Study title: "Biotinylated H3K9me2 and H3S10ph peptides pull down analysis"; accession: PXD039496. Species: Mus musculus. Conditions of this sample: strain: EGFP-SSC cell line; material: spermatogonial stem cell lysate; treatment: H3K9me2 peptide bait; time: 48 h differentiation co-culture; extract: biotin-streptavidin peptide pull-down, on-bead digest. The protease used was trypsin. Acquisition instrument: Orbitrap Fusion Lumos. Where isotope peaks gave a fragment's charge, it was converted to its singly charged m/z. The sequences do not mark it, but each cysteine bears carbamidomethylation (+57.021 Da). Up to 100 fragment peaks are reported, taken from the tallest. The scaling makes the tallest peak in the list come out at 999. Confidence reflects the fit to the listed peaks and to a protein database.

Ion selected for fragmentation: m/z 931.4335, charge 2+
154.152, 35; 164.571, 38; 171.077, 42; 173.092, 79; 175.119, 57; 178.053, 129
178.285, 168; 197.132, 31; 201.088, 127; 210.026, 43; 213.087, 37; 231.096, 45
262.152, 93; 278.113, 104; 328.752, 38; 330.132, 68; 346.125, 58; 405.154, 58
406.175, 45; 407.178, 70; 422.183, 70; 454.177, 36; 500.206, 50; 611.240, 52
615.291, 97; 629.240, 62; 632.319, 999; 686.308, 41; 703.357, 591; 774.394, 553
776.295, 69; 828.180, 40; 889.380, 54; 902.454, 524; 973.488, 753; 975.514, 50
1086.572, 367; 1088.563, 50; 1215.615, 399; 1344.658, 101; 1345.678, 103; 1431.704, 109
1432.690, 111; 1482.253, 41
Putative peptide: AEETSEELAQAAPLCSR - 99%
Modified residues: only the fixed ones; Precursor mass error: +0.0 ppm; Protein: Ribosome biogenesis protein BOP1 (Bop1, P97452); Location: 80-96; Protein's organism: Mus musculus; Measured neutral mass: 1860.852 Da; Order not fixed by the main ion series: A1-E2, P13-L14
Fragment annotation: a2 173.092; y1 175.119; b2 201.088; internal ET-18 213.087; internal ET 231.096; y2 262.152; b3 330.132; internal SEE 346.125; y3-17 405.154; y3 422.183; b5-18 500.206; y5-17 615.291; b6-18 629.240; y5 632.319; y6 703.357; y7 774.394; b7 776.295; b8 889.380; y8 902.454; y9 973.488; y10 1086.572; y11 1215.615; y12 1344.658; y13 1431.704